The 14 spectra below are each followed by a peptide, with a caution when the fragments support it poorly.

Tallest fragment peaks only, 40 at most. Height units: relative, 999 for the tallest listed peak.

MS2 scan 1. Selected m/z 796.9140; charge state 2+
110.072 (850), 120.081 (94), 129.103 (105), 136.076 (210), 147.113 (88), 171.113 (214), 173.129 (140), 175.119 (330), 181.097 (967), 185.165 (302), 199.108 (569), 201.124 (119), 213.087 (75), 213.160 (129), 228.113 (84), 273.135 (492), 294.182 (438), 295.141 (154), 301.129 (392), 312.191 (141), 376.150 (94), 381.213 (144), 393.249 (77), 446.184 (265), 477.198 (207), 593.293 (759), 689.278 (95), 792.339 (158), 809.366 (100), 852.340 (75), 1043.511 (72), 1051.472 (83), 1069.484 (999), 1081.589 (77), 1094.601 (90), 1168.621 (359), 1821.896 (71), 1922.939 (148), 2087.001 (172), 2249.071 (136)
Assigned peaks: 147.113 (y1 +K) | 381.213 (y3 +YA) | 593.293 (y5 +PD) | 809.366 (y7 +TD) | 1069.484 (y9 +PY) | 213.160 (b2 +VI) | 129.103 (y1-H2O) | 201.124 (y2-NH3) | 792.339 (y7-NH3) | 1051.472 (y9-H2O) | 393.249 (b4-H2O) | 185.165 (a2) | 294.182 (IPT-H2O internal) | 312.191 (IPT internal) | 376.150 (PDY internal) | 477.198 (PYTD internal) | 689.278 (PYTDPD internal) | 136.076 (immonium Y)
Best hit: VIPTIPYTDPDYAK
Estimated probability: 0.90
PTMs: none
Molecular formula: C75H113N15O23
Calculated mass: 1591.8134 Da

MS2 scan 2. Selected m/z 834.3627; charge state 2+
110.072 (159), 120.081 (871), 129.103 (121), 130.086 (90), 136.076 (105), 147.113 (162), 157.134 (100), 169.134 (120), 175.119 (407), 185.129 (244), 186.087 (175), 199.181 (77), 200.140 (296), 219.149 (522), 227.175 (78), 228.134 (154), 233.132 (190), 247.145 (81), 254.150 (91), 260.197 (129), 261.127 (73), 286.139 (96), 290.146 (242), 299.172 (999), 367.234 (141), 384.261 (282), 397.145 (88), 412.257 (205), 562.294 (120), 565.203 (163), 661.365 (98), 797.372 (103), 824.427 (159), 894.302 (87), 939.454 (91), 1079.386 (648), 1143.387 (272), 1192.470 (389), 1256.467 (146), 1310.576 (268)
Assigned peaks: 175.119 (y1 +R) | 290.146 (y2 +D) | 565.203 (y4 +C(+57.02)D) | 1143.387 (y9) | 1256.467 (y10 +I) | 185.129 (b2 +IA) | 299.172 (b3 +N) | 412.257 (b4 +I) | 1079.386 (y9-CH4SO) | 1192.470 (y10-CH4SO) | 157.134 (a2) | 384.261 (a4)
Best hit: IANIIGQM(+15.99)MDC(+57.02)DDR
Estimated probability: 0.55
Other contenders: IANIIGQMM(+15.99)DC(+57.02)DDR (0.40)
These differ only in where the modification sits.

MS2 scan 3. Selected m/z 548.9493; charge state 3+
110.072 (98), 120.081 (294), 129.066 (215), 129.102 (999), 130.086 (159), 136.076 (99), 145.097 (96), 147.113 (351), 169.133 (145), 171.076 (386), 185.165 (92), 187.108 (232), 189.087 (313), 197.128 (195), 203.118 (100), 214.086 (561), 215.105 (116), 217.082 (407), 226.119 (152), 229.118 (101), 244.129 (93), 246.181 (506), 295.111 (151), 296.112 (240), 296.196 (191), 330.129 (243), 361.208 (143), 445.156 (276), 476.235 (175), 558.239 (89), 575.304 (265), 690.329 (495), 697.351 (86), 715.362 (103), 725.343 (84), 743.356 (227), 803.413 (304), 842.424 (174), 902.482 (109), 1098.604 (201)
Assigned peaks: 147.113 (y1 +K) | 246.181 (y2 +V) | 361.208 (y3 +D) | 476.235 (y4 +D) | 575.304 (y5 +V) | 690.329 (y6 +D) | 803.413 (y7 +I) | 902.482 (y8 +V) | 1098.604 (y10 +PV) | 217.082 (b2 +TD) | 743.356 (b7) | 842.424 (b8 +V) | 129.102 (y1-H2O) | 130.086 (y1-NH3) | 725.343 (b7-H2O) | 189.087 (a2) | 715.362 (a7) | 169.133 (PV-CO internal) | 197.128 (PV internal) | 229.118 (ID internal) | 244.129 (DK internal) | 296.196 (PVV internal) | 330.129 (DVD internal) | 445.156 (DVDD internal)
Best hit: TDSDKPVVIDVDDVK
Estimated probability: 0.99
PTMs: none
Molecular formula: C70H117N17O28
Calculated mass: 1643.8254 Da

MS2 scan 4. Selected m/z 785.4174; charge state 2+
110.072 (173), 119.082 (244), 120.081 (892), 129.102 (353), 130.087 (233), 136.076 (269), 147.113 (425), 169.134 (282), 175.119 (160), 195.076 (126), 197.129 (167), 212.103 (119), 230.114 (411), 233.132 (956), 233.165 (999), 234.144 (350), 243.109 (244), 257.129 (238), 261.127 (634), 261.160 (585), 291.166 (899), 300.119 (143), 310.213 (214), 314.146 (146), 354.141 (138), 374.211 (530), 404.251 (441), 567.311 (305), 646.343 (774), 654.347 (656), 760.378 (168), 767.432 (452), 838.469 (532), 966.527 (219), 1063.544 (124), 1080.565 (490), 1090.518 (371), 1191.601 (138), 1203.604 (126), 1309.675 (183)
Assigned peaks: 147.113 (y1 +K) | 234.144 (y2 +S) | 291.166 (y3 +G) | 404.251 (y4 +I) | 567.311 (y5 +Y) | 654.347 (y6 +S) | 767.432 (y7 +L) | 838.469 (y8 +A) | 966.527 (y9 +Q) | 1080.565 (y10 +N) | 1309.675 (y12 +TQ) | 261.160 (b2 +IF) | 129.102 (y1-H2O) | 130.087 (y1-NH3) | 1063.544 (y10-NH3) | 1191.601 (y11-NH3) | 646.343 (y12-H2O++) | 233.165 (a2) | 212.103 (TQ-H2O internal) | 230.114 (TQ internal) | 243.109 (QN internal) | 314.146 (NQA internal) | 120.081 (immonium F) | 136.076 (immonium Y)
Best hit: IFTQNQALSYIGSK
Estimated probability: 0.99
PTMs: none
Molecular formula: C71H112N18O22
Calculated mass: 1568.8199 Da
Protein match: DNA-directed RNA polymerase subunit beta (LOC118266689, A0A2H1VAK1)

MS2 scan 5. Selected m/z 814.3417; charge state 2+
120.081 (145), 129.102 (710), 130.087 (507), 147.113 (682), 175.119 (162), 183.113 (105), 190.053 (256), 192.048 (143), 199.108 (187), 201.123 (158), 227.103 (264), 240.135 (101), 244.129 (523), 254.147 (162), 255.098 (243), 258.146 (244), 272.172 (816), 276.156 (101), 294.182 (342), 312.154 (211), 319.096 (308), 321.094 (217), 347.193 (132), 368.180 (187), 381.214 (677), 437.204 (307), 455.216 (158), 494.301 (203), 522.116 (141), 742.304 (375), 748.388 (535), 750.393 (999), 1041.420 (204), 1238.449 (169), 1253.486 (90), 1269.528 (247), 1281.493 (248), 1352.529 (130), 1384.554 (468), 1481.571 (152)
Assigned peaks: 147.113 (y1 +K) | 276.156 (y2 +E) | 347.193 (y3 +A) | 1281.493 (b11) | 1352.529 (b12 +A) | 1481.571 (b13 +E) | 129.102 (y1-H2O) | 130.087 (y1-NH3) | 258.146 (y2-H2O)
Best hit: (+42.01)-MASKM(+15.99)ENC(+57.02)AEAAEK
Estimated probability: 0.45
Other contenders: (+42.01)-M(+15.99)ASKMENC(+57.02)AEAAEK (0.15)
These differ only in where the modification sits.

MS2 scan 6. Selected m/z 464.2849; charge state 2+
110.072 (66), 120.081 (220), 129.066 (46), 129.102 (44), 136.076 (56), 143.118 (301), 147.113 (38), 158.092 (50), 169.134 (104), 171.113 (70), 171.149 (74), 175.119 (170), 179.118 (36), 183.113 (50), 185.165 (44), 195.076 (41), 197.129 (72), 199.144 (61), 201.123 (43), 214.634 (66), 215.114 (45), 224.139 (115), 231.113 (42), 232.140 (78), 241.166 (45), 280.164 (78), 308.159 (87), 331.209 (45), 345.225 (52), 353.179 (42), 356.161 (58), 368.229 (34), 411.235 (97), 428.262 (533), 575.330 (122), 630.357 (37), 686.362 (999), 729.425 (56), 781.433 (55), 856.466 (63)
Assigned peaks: 175.119 (y1 +R) | 232.140 (y2 +G) | 345.225 (y3 +I) | 630.357 (y6 +LGD) | 729.425 (y7 +V) | 199.144 (b2 +VV) | 158.092 (y1-NH3) | 215.114 (y2-NH3) | 171.149 (a2)
Best hit: VVVLGDIGR
Estimated probability: 0.90
PTMs: none
Molecular formula: C41H74N12O12
Calculated mass: 926.5549 Da

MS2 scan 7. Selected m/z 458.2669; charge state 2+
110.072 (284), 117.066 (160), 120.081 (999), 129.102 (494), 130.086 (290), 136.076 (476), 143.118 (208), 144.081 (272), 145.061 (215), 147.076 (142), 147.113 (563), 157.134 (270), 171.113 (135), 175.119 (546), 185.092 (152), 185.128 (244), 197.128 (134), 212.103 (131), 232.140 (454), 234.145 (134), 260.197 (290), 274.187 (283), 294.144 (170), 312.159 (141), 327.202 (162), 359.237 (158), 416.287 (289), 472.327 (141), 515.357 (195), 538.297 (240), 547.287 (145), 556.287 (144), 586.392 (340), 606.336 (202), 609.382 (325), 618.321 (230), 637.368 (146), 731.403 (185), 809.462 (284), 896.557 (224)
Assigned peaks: 175.119 (y1 +R) | 274.187 (y2 +V) | 731.403 (y7) | 185.128 (b2 +LA) | 157.134 (a2)
Best hit: LAAGDITVR
Estimated probability: 0.90
PTMs: none
Molecular formula: C39H70N12O13
Calculated mass: 914.5185 Da

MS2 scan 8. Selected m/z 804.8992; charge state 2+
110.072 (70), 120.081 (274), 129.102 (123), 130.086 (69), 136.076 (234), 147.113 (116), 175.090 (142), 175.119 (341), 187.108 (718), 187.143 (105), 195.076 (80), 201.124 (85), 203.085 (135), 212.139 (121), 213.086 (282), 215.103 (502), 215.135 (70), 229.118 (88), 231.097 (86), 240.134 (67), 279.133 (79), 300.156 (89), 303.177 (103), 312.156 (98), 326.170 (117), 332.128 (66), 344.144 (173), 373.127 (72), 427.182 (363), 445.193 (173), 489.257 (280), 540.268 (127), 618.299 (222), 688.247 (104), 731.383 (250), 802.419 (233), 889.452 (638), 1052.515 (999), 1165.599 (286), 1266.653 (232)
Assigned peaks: 147.113 (y1 +K) | 203.085 (b2 +MA) | 332.128 (b3 +E) | 129.102 (y1-H2O) | 130.086 (y1-NH3) | 175.090 (a2) | 120.081 (immonium F)
Best hit: MAEASLENFIENIK
Estimated probability: 0.60

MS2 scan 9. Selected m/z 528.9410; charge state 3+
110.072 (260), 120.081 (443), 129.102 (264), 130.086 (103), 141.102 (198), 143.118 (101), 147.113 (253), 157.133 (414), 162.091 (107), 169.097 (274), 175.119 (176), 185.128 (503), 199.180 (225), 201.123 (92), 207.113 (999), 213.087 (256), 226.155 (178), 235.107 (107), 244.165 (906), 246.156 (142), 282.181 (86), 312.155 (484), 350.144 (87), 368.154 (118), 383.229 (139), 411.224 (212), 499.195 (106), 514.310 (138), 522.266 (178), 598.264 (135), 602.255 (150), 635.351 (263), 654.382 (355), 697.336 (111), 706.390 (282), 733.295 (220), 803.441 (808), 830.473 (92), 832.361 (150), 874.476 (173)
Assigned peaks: 147.113 (y1 +K) | 244.165 (y2 +P) | 654.382 (y6) | 235.107 (b2 +SF) | 602.255 (b5 +ETH) | 733.295 (b6 +M) | 832.361 (b7 +V) | 129.102 (y1-H2O) | 130.086 (y1-NH3) | 226.155 (y2-H2O) | 207.113 (a2) | 312.155 (VPD internal) | 350.144 (ETH-H2O internal) | 368.154 (ETH internal) | 411.224 (VVPD internal) | 499.195 (ETHM internal) | 110.072 (immonium H) | 120.081 (immonium F)
Best hit: SFETHMVVPDVVPK
Estimated probability: 0.99
PTMs: none
Molecular formula: C72H113N17O21S
Calculated mass: 1583.8018 Da
Protein match: Protein D2 isoform X1 (LOC118274890, A0A2H1X2Y7)

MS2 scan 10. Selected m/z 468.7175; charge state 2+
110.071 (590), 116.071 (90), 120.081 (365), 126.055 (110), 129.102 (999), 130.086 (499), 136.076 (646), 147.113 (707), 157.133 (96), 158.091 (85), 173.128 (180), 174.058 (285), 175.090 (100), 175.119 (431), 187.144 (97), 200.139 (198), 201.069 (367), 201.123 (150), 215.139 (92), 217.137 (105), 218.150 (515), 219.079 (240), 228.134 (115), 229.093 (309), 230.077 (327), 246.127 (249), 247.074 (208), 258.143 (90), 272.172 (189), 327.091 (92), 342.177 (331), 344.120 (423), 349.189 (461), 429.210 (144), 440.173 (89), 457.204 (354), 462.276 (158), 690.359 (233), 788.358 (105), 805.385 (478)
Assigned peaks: 147.113 (y1 +K) | 218.150 (y2 +A) | 349.189 (y3 +M) | 462.276 (y4 +L) | 690.359 (y6 +NN) | 805.385 (y7 +D) | 247.074 (b2 +MD) | 129.102 (y1-H2O) | 130.086 (y1-NH3) | 200.139 (y2-H2O) | 201.123 (y2-NH3) | 788.358 (y7-NH3) | 219.079 (a2) | 342.177 (NNL internal) | 344.120 (DNN internal) | 457.204 (DNNL internal)
Best hit: MDNNLMAK
Estimated probability: 0.99
PTMs: none
Molecular formula: C37H65N11O13S2
Calculated mass: 935.4205 Da

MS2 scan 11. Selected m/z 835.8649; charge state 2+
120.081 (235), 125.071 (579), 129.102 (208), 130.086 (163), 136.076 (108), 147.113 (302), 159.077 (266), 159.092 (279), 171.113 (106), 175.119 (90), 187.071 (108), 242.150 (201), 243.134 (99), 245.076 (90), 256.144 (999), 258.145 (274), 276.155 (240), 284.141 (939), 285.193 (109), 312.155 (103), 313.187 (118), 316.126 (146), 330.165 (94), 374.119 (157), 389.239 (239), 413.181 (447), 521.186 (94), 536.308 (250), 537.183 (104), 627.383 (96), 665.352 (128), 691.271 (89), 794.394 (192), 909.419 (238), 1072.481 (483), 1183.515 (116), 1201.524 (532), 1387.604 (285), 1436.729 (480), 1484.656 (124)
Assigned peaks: 147.113 (y1 +K) | 276.155 (y2 +E) | 389.239 (y3 +L) | 536.308 (y4 +F) | 665.352 (y5 +E) | 794.394 (y6 +E) | 909.419 (y7 +D) | 1072.481 (y8 +Y) | 1201.524 (y9 +E) | 1387.604 (y10 +W) | 1484.656 (y11 +P) | 187.071 (b2 +DA) | 129.102 (y1-H2O) | 130.086 (y1-NH3) | 258.145 (y2-H2O) | 1183.515 (y9-H2O) | 159.077 (a2) | 243.134 (LE internal) | 245.076 (DE internal) | 256.144 (PW-CO internal) | 284.141 (PW internal) | 316.126 (WE internal) | 374.119 (DEE internal) | 413.181 (PWE internal) | 521.186 (DEEF internal) | 537.183 (EYDE internal) | 691.271 (PWEYD internal) | 120.081 (immonium F) | 136.076 (immonium Y) | 159.092 (immonium W)
Best hit: DAPWEYDEEFLEK
Estimated probability: 0.99
PTMs: none
Molecular formula: C77H103N15O27
Calculated mass: 1669.7148 Da

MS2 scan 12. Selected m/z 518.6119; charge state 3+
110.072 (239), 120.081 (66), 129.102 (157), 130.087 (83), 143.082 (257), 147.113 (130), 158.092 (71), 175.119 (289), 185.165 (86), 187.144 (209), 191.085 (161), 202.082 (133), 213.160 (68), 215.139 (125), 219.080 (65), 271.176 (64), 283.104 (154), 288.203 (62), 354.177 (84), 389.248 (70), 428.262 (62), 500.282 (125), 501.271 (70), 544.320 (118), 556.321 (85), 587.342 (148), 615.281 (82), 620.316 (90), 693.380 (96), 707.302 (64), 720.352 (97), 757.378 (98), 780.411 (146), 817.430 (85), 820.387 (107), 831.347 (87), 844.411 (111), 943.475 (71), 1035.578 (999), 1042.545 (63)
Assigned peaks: 175.119 (y1 +R) | 620.316 (y5) | 757.378 (y6 +H) | 844.411 (y7 +S) | 943.475 (y8 +V) | 1042.545 (y9 +V) | 428.262 (y4-CH4SO) | 556.321 (y5-CH4SO) | 693.380 (y6-CH4SO) | 780.411 (y7-CH4SO) | 283.104 (b3-NH3) | 158.092 (a2) | 110.072 (immonium H)
Best hit: QGNVLVVSHQAVM(+15.99)R
Estimated probability: 0.90
PTMs: oxidation on M13
Molecular formula: C65H112N22O20S
Calculated mass: 1552.8144 Da

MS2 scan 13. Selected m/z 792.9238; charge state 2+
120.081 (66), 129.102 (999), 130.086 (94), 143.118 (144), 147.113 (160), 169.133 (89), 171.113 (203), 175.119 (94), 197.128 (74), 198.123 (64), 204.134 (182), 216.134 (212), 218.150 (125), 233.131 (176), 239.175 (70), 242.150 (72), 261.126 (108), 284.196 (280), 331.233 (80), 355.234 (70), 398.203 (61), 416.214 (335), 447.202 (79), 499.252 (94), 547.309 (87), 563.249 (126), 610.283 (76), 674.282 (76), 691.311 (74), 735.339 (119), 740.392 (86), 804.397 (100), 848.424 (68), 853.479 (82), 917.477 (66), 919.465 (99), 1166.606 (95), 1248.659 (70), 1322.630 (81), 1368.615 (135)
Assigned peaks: 147.113 (y1 +K) | 204.134 (y2 +G) | 416.214 (y4 +PD) | 563.249 (y5 +M(+15.99)) | 691.311 (y6 +Q) | 804.397 (y7 +I) | 917.477 (y8 +L) | 171.113 (b2 +GL) | 284.196 (b3 +L) | 355.234 (b4 +A) | 129.102 (y1-H2O) | 130.086 (y1-NH3) | 398.203 (y4-H2O) | 499.252 (y5-CH4SO) | 674.282 (y6-NH3) | 740.392 (y7-CH4SO) | 853.479 (y8-CH4SO) | 143.118 (a2) | 242.150 (LAG internal)
Best hit: GLLAGQQLIQM(+15.99)PDGK
Estimated probability: 0.99
PTMs: oxidation on M11
Molecular formula: C68H117N19O22S
Calculated mass: 1583.8341 Da

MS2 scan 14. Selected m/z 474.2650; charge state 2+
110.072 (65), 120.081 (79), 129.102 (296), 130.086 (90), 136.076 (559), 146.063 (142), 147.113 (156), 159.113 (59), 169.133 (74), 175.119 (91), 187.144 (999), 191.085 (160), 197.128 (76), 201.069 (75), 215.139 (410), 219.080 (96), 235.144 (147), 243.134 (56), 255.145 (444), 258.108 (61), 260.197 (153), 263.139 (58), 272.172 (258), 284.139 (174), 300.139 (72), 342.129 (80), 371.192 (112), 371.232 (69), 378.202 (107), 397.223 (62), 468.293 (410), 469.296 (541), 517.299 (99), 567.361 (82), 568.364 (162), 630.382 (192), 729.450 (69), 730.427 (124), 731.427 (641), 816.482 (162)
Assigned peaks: 147.113 (y1 +K) | 260.197 (y2 +L) | 517.299 (y4 +EQ) | 630.382 (y5 +L) | 729.450 (y6 +V) | 816.482 (y7 +S) | 219.080 (b2 +MS) | 129.102 (y1-H2O) | 130.086 (y1-NH3) | 371.232 (y3-NH3) | 201.069 (b2-H2O) | 300.139 (b3-H2O) | 191.085 (a2)
Best hit: MSVLEQLK
Estimated probability: 0.99
PTMs: none
Molecular formula: C41H74N10O13S
Calculated mass: 946.5158 Da

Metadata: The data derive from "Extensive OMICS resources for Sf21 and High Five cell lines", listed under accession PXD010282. Organisms in this study: Spodoptera frugiperda and Trichoplusia ni. Enzyme: trypsin. Note that fragments of known charge are reported as if singly charged.